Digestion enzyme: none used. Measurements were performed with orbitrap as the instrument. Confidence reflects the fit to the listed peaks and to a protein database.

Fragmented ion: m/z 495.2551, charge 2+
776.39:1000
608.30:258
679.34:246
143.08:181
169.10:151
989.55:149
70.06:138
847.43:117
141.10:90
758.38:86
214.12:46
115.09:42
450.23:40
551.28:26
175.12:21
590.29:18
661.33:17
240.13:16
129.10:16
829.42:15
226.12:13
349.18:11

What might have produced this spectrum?
- AAAPAGTTSSR (confident)

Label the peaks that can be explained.
70.06 = immonium P; 115.09 = a2; 141.10 = internal AP-CO; 143.08 = b2; 169.10 = internal AP; 175.12 = y1; 214.12 = b3; 226.12 = internal PAG; 240.13 = internal AAP; 349.18 = y3; 450.23 = y4; 551.28 = y5; 590.29 = y6-H2O; 608.30 = y6; 661.33 = y7-H2O; 679.34 = y7; 758.38 = y8-H2O; 776.39 = y8; 829.42 = y9-H2O; 847.43 = y9